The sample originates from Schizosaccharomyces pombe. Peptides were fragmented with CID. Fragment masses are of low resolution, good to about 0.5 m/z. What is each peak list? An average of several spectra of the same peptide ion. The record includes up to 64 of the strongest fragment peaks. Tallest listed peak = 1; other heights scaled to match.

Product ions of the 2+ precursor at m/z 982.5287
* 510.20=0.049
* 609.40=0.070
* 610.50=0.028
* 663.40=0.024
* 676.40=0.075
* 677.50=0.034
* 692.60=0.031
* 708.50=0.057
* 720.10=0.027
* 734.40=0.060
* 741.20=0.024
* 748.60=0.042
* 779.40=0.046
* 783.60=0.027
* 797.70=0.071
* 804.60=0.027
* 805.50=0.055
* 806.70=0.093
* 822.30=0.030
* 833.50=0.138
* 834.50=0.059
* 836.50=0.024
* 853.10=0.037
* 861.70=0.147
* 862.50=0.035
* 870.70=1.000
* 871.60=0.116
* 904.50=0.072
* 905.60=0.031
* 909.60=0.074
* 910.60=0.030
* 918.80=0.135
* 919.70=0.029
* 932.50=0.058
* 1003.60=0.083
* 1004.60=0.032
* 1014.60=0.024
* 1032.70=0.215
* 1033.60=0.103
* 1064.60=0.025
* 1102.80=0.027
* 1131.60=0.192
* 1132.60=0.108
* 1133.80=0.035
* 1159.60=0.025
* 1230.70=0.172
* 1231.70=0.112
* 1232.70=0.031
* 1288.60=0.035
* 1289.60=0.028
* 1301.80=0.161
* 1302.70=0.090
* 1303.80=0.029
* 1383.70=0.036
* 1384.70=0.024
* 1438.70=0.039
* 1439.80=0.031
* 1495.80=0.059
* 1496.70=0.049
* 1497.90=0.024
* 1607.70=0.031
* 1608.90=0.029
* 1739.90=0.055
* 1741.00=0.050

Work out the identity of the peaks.
y5 = 676.40; y7 = 904.50; y9 = 1032.70; y10 = 1131.60; y11 = 1230.70; y12 = 1301.80; y13++ = 720.10; y14 = 1495.80; y14++ = 748.60; y16 = 1739.90; y16++ = 870.70; b6 = 663.40; b7 = 734.40; b8 = 833.50; b9 = 932.50; b10 = 1003.60; b12 = 1159.60; b13 = 1288.60; b15 = 1607.70; y9-H2O = 1014.60; y16-H2O++ = 861.70; y5 13C = 677.50; b8 13C = 834.50; y7 13C = 905.60; b10 13C = 1004.60; y9 13C = 1033.60; y10 13C = 1132.60; y11 13C = 1231.70; b13 13C = 1289.60; y12 13C = 1302.70; y14 13C = 1496.70; y16 13C = 1741.00

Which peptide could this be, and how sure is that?
SHPFGHAVVAGVERYPLK (0.99)

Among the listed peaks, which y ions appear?
y5, y7, y9, y10, y11, y12, y13, y14 and y16.

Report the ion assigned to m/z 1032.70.
At m/z 1032.70 the ion is y9, which denotes the last 9 residues (AGVERYPLK), charge 1+.

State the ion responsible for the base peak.
It is y16++ at m/z 870.70: the last 16 residues (PFGHAVVAGVERYPLK), charge 2+.

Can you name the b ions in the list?
b6, b7, b8, b9, b10, b12, b13 and b15.